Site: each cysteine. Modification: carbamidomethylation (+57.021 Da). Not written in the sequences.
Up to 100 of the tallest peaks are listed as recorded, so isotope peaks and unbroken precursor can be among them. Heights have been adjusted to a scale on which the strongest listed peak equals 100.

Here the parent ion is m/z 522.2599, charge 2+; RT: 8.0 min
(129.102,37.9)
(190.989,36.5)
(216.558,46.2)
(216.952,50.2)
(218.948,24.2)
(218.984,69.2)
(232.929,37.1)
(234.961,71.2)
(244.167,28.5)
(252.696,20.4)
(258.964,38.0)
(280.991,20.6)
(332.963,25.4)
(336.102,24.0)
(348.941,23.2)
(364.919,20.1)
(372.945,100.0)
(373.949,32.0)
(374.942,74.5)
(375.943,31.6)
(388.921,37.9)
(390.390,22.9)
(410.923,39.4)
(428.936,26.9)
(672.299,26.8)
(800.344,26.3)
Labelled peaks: {"244.17": "y2 +PK", "672.30": "b5", "800.34": "b6 +Q", "129.10": "y1-H2O"}
Proposed peptide: RQEEEQPK
Posterior probability: 90%
Alternative assignments: none close
Calculated mass: 1042.5043 Da
Mass error: +0.9 ppm
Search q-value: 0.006
Source protein: Large-conductance mechanosensitive channel (mscL, B4F1L3)
Residues: 104-111
Protein's organism: Proteus mirabilis
Precursor neutral mass: 1042.505 Da
Order not shown by the fragments: R1-E5, P7-K8

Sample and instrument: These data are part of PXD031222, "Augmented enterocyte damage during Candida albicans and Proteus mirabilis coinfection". The study's record names Candida albicans and Proteus mirabilis HI4320. Proteolysis was carried out with trypsin. Tandem mass spectra were obtained on Q Exactive HF.